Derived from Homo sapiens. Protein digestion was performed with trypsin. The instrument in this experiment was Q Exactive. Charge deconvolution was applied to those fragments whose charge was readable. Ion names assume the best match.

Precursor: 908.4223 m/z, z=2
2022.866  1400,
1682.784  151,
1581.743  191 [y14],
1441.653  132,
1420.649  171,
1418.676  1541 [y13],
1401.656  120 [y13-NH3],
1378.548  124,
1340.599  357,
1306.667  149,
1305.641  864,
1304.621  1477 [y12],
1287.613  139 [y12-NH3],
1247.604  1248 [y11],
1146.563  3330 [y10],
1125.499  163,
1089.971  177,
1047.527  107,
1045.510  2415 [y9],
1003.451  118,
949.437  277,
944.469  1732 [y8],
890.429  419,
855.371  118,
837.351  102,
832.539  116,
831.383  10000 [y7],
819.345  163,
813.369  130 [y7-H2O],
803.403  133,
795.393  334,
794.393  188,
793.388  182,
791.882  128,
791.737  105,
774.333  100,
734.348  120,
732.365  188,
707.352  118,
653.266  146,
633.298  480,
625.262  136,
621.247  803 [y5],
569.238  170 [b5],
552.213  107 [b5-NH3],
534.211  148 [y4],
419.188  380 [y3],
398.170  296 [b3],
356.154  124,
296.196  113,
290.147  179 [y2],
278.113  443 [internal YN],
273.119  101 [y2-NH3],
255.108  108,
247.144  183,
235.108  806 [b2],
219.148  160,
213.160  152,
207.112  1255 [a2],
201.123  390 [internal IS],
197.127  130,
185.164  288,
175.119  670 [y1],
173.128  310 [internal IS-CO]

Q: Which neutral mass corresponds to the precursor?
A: 1814.830 Da, obtained as 2 × (m/z − 1.00728).

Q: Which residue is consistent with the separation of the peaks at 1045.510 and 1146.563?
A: gap=101.053; residue=threonine (T); residue mass=101.048

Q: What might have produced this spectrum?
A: SFYNGTTTLPISDEDR
Confidence: 0.99
Other contenders: none

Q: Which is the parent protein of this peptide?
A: GMP synthase [glutamine-hydrolyzing] (GMPS, P49915), residues 302 to 317.

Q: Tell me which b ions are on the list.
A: b2, b3 and b5.

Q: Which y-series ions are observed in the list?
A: y1, y2, y3, y4, y5, y7, y8, y9, y10, y11, y12, y13 and y14.